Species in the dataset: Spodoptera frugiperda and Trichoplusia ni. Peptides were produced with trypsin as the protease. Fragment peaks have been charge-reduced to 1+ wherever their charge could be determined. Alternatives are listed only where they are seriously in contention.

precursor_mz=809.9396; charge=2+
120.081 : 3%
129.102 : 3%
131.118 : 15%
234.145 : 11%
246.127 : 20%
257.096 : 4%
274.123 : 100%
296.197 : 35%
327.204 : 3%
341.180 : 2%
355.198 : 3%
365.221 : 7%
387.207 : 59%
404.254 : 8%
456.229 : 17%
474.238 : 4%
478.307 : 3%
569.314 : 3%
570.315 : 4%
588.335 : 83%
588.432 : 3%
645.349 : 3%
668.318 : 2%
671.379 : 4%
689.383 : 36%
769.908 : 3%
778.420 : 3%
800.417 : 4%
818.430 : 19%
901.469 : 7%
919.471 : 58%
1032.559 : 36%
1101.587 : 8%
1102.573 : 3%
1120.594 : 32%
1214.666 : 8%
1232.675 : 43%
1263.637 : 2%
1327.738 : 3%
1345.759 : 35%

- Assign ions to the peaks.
  y1-18 129.102
y2 234.145
a2 246.127
b2 274.123
int(PSGL) 355.198
b3 387.207
y4 404.254
int(C[Carbamidomethyl]LLS) 474.238
b5-18 569.314
y6 588.335
y7-18 671.379
y7 689.383
y8-18 800.417
y8 818.430
y9-18 901.469
y9 919.471
y10 1032.559
y11-18 1101.587
y11-17 1102.573
y12-18 1214.666
y12 1232.675
y13-18 1327.738
y13 1345.759

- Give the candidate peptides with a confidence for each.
  IC[Carbamidomethyl]LLSLTETPSGLSK, secure

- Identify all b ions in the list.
  b2 and b3.